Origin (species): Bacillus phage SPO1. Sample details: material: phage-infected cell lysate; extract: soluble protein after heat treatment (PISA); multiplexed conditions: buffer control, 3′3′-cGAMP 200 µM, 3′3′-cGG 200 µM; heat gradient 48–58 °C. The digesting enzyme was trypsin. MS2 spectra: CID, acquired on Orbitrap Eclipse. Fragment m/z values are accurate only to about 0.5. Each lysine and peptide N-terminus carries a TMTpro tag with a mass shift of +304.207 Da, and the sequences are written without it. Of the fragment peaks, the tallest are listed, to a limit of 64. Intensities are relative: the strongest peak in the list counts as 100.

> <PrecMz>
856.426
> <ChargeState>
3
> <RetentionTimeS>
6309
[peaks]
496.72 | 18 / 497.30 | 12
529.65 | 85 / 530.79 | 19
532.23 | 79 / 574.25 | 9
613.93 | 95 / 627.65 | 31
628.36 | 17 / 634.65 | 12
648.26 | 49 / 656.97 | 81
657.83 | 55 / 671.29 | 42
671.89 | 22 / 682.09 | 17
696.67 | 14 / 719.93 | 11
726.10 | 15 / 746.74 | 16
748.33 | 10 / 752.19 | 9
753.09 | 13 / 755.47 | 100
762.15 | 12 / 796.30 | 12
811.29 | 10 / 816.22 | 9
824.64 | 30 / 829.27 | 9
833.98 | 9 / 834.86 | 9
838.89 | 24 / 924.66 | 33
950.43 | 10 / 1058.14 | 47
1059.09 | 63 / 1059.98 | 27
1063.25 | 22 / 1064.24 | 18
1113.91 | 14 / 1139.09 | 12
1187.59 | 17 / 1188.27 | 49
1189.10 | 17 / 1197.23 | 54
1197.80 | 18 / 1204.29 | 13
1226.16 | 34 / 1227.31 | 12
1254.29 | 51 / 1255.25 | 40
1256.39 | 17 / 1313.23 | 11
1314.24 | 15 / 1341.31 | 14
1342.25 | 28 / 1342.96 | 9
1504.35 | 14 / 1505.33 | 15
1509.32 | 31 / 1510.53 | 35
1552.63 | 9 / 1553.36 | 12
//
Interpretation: GPNTGGM[Oxidation]GAYSPVPQISEETVR - weak
Labelled peaks:
b13++: 755.47
y9++: 529.65
b11++: 656.97
b21++: 1197.23
y11: 1254.29
b11-H2O++: 648.26
y9: 1058.14
y12++: 671.29
y11 isotope: 1255.25
b10: 1226.16
b16++: 924.66
y11++: 627.65
b13: 1509.32
b9: 1063.25
b9 isotope: 1064.24
y13 isotope: 1505.33
b12-H2O++: 696.67
y12: 1341.31
y13: 1504.35
y13++: 753.09
b10 isotope: 1227.31
y6: 719.93
b11: 1313.23